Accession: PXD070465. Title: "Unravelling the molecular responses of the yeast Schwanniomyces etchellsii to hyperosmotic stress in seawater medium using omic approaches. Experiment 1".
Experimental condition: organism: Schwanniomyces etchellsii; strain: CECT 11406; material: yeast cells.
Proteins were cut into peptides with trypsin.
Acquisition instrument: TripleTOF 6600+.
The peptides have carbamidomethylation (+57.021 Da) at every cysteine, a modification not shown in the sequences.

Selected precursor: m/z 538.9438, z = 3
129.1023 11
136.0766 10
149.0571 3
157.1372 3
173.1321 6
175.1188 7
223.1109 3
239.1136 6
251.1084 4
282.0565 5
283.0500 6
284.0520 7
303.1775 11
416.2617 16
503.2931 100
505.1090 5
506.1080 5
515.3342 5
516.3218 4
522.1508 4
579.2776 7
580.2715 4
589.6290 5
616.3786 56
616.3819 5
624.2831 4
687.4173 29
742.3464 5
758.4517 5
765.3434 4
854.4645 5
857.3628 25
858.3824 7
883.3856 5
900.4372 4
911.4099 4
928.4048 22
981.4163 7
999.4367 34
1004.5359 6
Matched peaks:
| m/z | ion |
|---|---|
| 136.08 | immonium Y |
| 175.12 | y1 |
| 303.18 | y2 |
| 416.26 | y3 |
| 503.29 | y4 |
| 579.28 | b5 |
| 616.38 | y5 |
| 687.42 | y6 |
| 742.35 | b6 |
| 758.45 | y7 |
| 857.36 | b7 |
| 928.40 | b8 |
| 999.44 | b9 |
Call: AKYESYDAALSLQR (prob. 98%)
Mods: none
Calculated mass: 1613.8049 Da
Precursor error: +2.9 ppm
Backbone bonds with an ion: 9 of 13
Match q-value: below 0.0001
Neutral mass: 1613.810 Da
Order not shown by the fragments: A1-S5